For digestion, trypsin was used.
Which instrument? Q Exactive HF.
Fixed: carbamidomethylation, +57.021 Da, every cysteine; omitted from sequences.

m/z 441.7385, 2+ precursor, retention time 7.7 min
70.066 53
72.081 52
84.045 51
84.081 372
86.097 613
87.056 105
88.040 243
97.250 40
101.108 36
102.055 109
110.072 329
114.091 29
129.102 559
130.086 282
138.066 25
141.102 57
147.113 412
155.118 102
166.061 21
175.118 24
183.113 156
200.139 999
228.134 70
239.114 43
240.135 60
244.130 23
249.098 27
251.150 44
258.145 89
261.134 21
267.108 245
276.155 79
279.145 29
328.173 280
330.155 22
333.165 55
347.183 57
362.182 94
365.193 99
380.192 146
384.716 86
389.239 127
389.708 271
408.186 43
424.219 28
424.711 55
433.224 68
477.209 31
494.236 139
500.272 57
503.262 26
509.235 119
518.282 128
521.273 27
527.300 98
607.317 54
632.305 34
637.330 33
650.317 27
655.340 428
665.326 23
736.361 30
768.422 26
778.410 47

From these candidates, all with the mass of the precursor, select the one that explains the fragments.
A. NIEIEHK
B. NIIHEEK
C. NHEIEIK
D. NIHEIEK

D.

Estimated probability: 99%
Assignments:
y1	147.113
y2	276.155
y3	389.239
y4	518.282
y5	655.340
y5^2	328.173
y6	768.422
y6^2	384.716
b2	228.134
b3	365.193
b4	494.236
b5	607.317
b6	736.361
y1-18	129.102
y1-17	130.086
y2-18	258.145
y4-18	500.272
y5-18	637.330
b3-18	347.183
b4-17	477.209
a1	87.056
a2	200.139
prec-17^2	433.224
int HE-28	239.114
int HE-18	249.098
int IH	251.150
int HE	267.108
int IHE-18	362.182
int IHE	380.192
int HEIE	509.235
imm(E-18)	84.045
imm(K-17)	84.081
imm(L/I)	86.097
imm(K)	101.108
imm(E)	102.055
imm(H)	110.072